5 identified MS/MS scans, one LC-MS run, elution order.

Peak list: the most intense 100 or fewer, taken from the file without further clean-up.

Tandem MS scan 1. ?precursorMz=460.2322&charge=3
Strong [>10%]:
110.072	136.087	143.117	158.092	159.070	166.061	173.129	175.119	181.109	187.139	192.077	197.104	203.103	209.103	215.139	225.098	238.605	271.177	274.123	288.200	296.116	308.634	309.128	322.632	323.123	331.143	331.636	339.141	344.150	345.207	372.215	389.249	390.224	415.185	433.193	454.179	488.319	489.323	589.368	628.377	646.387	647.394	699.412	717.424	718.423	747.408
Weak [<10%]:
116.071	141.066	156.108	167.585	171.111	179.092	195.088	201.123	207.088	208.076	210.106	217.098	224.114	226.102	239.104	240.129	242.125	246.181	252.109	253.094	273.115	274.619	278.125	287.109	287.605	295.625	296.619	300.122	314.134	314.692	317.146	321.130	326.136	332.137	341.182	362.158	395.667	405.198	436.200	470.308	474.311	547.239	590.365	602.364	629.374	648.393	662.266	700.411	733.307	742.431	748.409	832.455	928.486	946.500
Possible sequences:
- AHSHNN[Deamidated]AGTVTLR (99%)
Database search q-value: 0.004; Observed mass: 1377.675 Da
Peak assignments: 175.119 = y1, 288.200 = y2, 389.249 = y3, 488.319 = y4, 589.368 = y5, 646.387 = y6, 717.424 = y7, 832.455 = y8, 946.500 = y9, 209.103 = b2, 433.193 = b4, 217.098 = b4++, 547.239 = b5, 274.123 = b5++, 662.266 = b6, 331.636 = b6++, 733.307 = b7, 395.667 = b8++, 158.092 = y1-NH3, 271.177 = y2-NH3, 470.308 = y4-H2O, 628.377 = y6-H2O, 314.692 = y6-H2O++, 699.412 = y7-H2O, 928.486 = y9-H2O, 278.125 = b3-H2O, 415.185 = b4-H2O, 322.632 = b6-H2O++, 323.123 = b6-NH3++, 181.109 = a2, 405.198 = a4, 173.129 = internal TV-CO, 197.104 = internal HS-CO, 201.123 = internal TV, 207.088 = internal HS-H2O, 215.139 = internal TL, 224.114 = internal HN-CO, 225.098 = internal HS, 252.109 = internal HN, 321.130 = internal SHN-H2O, 339.141 = internal SHN, 344.150 = internal HSH-H2O, 362.158 = internal HSH, 110.072 = immonium H, 210.106 = b2 13C, 226.102 = internal HS 13C, 332.137 = b6++ 13C, 489.323 = y4 13C, 647.394 = y6 13C, 648.393 = y6 13C2, 700.411 = y7-H2O 13C, 718.423 = y7 13C

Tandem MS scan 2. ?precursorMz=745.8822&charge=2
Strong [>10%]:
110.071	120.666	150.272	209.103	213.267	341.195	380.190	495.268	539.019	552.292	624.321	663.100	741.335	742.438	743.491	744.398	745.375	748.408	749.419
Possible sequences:
- LEHAQYPVGPGHGK isolated at M+1 (90%)
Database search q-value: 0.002; Observed mass: 1489.750 Da (M+1 peak)
Peak assignments: 341.195 = y3, 495.268 = y5, 552.292 = y6, 748.408 = y8, 624.321 = y12++, 380.190 = b3, 209.103 = internal HA, 110.071 = immonium H

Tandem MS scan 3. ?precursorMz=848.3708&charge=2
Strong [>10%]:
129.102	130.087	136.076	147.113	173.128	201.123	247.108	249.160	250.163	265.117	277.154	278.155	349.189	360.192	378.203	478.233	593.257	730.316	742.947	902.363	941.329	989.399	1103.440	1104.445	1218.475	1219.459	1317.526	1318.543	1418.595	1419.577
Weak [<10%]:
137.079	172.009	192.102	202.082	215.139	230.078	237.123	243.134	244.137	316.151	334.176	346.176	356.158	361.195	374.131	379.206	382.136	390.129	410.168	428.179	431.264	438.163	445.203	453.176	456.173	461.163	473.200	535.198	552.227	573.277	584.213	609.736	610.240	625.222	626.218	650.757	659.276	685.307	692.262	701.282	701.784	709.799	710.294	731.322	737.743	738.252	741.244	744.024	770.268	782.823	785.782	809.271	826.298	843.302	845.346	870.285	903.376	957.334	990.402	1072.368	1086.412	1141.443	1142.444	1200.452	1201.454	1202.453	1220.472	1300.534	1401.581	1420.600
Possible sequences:
- IYTVDNSGDHDEAMK isolated at M+1 (99%)
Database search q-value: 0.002; Protein: 1,3-beta-glucanosyltransferase (CKM354_000148200, A0A9P3F8B1); Observed mass: 1694.727 Da (M+1 peak)
Peak assignments: 147.113 = y1, 349.189 = y3, 478.233 = y4, 593.257 = y5, 730.316 = y6, 845.346 = y7, 902.363 = y8, 989.399 = y9, 1103.440 = y10, 552.227 = y10++, 1218.475 = y11, 609.736 = y11++, 1317.526 = y12, 659.276 = y12++, 1418.595 = y13, 709.799 = y13++, 277.154 = b2, 378.203 = b3, 129.102 = y1-H2O, 130.087 = y1-NH3, 1086.412 = y10-NH3, 1200.452 = y11-H2O, 1201.454 = y11-NH3, 1300.534 = y12-NH3, 650.757 = y12-NH3++, 1401.581 = y13-NH3, 701.282 = y13-NH3++, 782.823 = y14-NH3++, 360.192 = b3-H2O, 249.160 = a2, 173.128 = internal TV-CO, 201.123 = internal TV, 202.082 = internal NS, 230.078 = internal DN, 237.123 = internal YT-CO, 247.108 = internal YT-H2O, 265.117 = internal YT, 316.151 = internal TVD, 374.131 = internal DNSG, 382.136 = internal HDE, 453.176 = internal HDEA, 136.076 = immonium Y, 137.079 = immonium Y 13C, 250.163 = a2 13C, 361.195 = b3-H2O 13C, 379.206 = b3 13C, 610.240 = y11++ 13C, 701.784 = y13-NH3++ 13C, 710.294 = y13++ 13C, 731.322 = y6 13C, 990.402 = y9 13C, 1104.445 = y10 13C, 1202.453 = y11-NH3 13C

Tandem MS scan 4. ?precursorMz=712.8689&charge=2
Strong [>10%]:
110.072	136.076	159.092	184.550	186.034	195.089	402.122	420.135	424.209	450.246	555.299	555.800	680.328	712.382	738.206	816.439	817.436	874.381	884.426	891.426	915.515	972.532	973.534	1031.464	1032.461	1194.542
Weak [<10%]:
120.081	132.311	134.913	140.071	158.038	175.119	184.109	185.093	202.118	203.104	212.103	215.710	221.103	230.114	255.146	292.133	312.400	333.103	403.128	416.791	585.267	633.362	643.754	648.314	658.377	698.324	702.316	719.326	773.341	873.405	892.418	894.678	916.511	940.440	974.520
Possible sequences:
- AGWHGVGTAAMLPR isolated at M+1 (90%)
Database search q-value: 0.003; Observed mass: 1423.723 Da (M+1 peak)
Peak assignments: 175.119 = y1, 658.377 = y6, 816.439 = y8, 915.515 = y9, 972.532 = y10, 555.299 = y11++, 255.146 = y2-NH3, 212.103 = internal GTA-H2O, 230.114 = internal GTA, 110.072 = immonium H, 159.092 = immonium W, 555.800 = y11++ 13C, 817.436 = y8 13C, 916.511 = y9 13C, 973.534 = y10 13C

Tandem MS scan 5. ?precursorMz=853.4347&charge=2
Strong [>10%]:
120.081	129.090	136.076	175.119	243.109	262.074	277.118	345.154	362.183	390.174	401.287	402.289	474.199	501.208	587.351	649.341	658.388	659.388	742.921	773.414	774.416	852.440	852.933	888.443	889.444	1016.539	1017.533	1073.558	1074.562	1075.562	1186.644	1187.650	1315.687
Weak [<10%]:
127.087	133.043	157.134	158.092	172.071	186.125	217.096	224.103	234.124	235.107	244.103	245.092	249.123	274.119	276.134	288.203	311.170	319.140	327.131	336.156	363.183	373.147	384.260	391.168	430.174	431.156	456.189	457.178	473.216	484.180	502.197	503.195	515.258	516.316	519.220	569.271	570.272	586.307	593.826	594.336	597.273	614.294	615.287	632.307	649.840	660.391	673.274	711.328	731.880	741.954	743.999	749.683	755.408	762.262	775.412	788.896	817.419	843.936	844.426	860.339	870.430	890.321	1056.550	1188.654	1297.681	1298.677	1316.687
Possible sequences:
- AGDFQLGKDDAADLIR isolated at M+1 (98%)
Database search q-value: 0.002; Protein: Ecp2 effector protein-like domain-containing protein (CB0940_10038, A0A2G5HUF3); Observed mass: 1704.855 Da (M+1 peak)
Peak assignments: 175.119 = y1, 288.203 = y2, 401.287 = y3, 516.316 = y4, 587.351 = y5, 658.388 = y6, 773.414 = y7, 888.443 = y8, 1016.539 = y9, 1073.558 = y10, 1186.644 = y11, 593.826 = y11++, 788.896 = y14++, 519.220 = b5, 632.307 = b6, 817.419 = b8, 158.092 = y1-NH3, 384.260 = y3-NH3, 755.408 = y7-H2O, 870.430 = y8-H2O, 1297.681 = y12-NH3, 649.341 = y12-NH3++, 373.147 = b4-H2O, 501.208 = b5-H2O, 502.197 = b5-NH3, 614.294 = b6-H2O, 844.426 = parent-NH3++, 852.933 = parent++, 186.125 = internal GK, 276.134 = internal FQ, 120.081 = immonium F, 402.289 = y3 13C, 649.840 = y12-NH3++ 13C, 659.388 = y6 13C, 660.391 = y6 13C2, 774.416 = y7 13C, 775.412 = y7 13C2, 889.444 = y8 13C, 1074.562 = y10 13C, 1075.562 = y10 13C2, 1187.650 = y11 13C, 1188.654 = y11 13C2, 1298.677 = y12-NH3 13C

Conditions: In terms of species, the sample is from Cercospora armoraciae. This study characterises the proteins in droplet exudate produced by the horseradish leaf spot pathogen Cercospora armoraciae grown on potato dextrose agar, to explore the exudate's possible role in virulence. A single pooled exudate sample was analysed by shotgun proteomics, with no comparison groups. Conditions of this sample: material: hyphal exudate droplets; medium: potato dextrose agar; time: 20 days growth. The digest was prepared with trypsin. Data were collected on Orbitrap Fusion Lumos.